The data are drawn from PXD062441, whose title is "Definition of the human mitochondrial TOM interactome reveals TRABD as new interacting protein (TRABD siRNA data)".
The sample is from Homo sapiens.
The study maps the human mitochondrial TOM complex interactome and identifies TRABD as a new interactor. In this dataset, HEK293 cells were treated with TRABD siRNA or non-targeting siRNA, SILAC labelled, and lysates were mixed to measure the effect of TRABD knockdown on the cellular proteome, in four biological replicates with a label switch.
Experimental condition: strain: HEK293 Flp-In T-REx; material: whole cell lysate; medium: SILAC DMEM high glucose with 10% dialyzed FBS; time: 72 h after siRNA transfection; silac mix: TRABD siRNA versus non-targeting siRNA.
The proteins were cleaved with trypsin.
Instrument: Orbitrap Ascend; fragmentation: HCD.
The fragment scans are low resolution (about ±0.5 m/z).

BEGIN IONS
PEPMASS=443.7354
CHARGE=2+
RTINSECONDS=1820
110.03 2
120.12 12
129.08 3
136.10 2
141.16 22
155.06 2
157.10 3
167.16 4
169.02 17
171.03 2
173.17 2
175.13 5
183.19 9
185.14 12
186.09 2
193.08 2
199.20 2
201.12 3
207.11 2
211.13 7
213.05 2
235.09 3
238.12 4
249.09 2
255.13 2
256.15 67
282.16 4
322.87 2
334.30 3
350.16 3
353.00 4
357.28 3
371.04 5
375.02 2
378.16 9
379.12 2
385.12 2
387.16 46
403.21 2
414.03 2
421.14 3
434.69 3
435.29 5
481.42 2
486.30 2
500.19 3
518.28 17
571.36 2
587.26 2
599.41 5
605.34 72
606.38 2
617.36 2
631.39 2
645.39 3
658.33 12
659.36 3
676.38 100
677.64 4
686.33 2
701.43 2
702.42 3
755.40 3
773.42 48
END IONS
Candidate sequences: {"LPASFDAR(+10)": "confident"}
Calculated mass: 885.4584 Da
Share of listed intensity explained: 74%
Bonds covered: 6 of 7
Protein's organism: Homo sapiens
Order not fixed by the main ion series: F5-D6
Fragment assignments: immonium F (120.12), y1-H2O (167.16), a2 (183.19), y1 (185.14), b2 (211.13), y2-H2O (238.12), y2 (256.15), b3 (282.16), y7-H2O^2+ (378.16), y7^2+ (387.16), y4-H2O (500.19), y4 (518.28), y5-H2O (587.26), y5 (605.34), y5 iso1 (606.38), y6-H2O (658.33), y6 (676.38), b7 (702.42), y7-H2O (755.40), y7 (773.42)